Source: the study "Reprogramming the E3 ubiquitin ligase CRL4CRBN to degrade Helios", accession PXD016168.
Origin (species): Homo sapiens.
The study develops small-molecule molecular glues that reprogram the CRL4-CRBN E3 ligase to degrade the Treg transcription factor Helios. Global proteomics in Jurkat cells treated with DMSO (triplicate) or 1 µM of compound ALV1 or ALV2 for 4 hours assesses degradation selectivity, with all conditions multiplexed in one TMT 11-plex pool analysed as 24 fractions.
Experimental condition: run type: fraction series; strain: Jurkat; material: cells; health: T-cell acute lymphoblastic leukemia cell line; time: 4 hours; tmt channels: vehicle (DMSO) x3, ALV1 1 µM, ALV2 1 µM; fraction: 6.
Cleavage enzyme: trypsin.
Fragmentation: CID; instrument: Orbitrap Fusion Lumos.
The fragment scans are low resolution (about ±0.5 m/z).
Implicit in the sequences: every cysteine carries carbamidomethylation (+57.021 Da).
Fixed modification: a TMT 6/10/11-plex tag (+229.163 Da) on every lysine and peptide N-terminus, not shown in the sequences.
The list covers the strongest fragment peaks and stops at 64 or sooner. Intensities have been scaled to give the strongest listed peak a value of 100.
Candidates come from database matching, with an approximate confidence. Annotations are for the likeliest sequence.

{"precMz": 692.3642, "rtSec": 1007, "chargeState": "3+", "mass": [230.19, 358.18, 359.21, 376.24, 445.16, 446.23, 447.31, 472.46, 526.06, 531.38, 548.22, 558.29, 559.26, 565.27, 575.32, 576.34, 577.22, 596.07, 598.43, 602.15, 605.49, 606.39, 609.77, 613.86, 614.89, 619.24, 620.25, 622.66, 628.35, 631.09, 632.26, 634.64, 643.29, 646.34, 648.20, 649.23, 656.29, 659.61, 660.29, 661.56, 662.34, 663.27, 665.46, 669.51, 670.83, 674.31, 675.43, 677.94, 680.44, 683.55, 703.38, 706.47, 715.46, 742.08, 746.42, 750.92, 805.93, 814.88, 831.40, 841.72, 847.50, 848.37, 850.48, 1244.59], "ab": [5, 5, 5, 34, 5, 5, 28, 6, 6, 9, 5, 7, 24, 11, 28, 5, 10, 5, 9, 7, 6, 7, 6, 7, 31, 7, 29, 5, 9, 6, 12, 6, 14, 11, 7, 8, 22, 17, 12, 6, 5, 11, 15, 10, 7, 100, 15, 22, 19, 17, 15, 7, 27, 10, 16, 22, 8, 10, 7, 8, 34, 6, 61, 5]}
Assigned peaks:
- 850.48: b15++
- 847.50: b6+
- 376.24: y1+
- 614.89: y10++
- 447.31: y2+
- 575.32: y3+
- 715.46: b12++
- 750.92: b13++
- 656.29: y11-H2O++
- 677.94: b11-H2O++
- 746.42: b5+
- 703.38: y5+
- 665.46: y11++
- 565.27: b9++
- 646.34: y4+
- 814.88: b14++
- 742.08: b13-H2O++
- 628.35: y4-H2O+
- 531.38: b3+
- 805.93: b14-H2O++
- 706.47: b12-H2O++
- 831.40: y6+
- 613.86: b10-H2O++
- 558.29: y3-NH3+
- 848.37: b6+ iso1
- 359.21: y1-NH3+
- 358.18: y1-H2O+
- 576.34: y3+ iso1
- 1244.59: b10+
Sequence: ATESQTPNADQGAQAK
Probability correct: 0.99
PTMs: only the fixed ones | Formula: C80[13C]8H145N23[15N]2O32 | Calculated mass: 2074.0697 Da | Intensity explained: 53% | Backbone bonds with an ion: 10 of 15 | Species: Homo sapiens | Precursor neutral mass: 2074.071 Da | Residues the ladder does not order: A1-E3, S4-Q5, P7-A9